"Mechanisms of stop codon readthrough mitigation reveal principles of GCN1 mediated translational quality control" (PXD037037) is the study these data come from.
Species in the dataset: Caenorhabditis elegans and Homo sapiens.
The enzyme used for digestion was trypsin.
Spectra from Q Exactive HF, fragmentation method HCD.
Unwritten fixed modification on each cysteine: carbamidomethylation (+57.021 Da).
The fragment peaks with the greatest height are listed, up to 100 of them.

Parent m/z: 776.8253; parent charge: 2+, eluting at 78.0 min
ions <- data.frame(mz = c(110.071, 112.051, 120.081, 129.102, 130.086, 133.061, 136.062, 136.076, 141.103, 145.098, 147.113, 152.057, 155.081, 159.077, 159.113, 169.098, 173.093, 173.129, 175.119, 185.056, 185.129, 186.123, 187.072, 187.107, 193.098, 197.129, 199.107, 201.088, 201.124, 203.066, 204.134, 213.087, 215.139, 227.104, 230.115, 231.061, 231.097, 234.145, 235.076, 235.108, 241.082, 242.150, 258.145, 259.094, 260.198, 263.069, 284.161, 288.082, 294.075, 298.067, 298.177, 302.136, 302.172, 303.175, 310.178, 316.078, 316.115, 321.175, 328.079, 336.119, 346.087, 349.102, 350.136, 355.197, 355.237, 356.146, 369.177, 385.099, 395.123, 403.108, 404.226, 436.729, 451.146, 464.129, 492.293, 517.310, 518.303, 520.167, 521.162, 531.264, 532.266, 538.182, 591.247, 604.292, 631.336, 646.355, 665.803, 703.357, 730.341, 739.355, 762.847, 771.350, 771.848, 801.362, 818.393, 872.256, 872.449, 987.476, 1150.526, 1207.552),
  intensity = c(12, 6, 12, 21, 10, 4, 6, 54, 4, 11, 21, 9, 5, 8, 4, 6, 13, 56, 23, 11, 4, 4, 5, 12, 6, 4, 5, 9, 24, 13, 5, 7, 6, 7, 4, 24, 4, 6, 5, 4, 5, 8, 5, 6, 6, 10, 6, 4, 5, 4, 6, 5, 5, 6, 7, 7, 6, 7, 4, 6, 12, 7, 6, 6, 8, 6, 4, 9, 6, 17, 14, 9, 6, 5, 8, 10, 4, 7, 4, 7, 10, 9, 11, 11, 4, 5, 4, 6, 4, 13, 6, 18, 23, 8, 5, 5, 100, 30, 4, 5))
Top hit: DDDGYDPEELTQR (prob. 99%)
Elemental formula: C63H93N17O29
Precursor mass error: +2.3 ppm
Share of listed intensity explained: 37%
Bonds covered: 10 of 12
Organism: Caenorhabditis elegans
Order not fixed by the main ion series: P7-E8
Labelled peaks: 136.076 = Imm-Y; 175.119 = y1; 203.066 = a2; 231.061 = b2; 288.082 = int(DDG); 303.175 = y2; 328.079 = b3-H2O; 336.119 = int(DGY); 346.087 = b3; 356.146 = int(PEE); 385.099 = b4-H2O; 403.108 = b4; 404.226 = y3; 436.729 = y7++; 451.146 = int(DDGY); 517.310 = y4; 604.292 = y10++; 646.355 = y5; 872.449 = y7; 987.476 = y8; 1150.526 = y9; 1207.552 = y10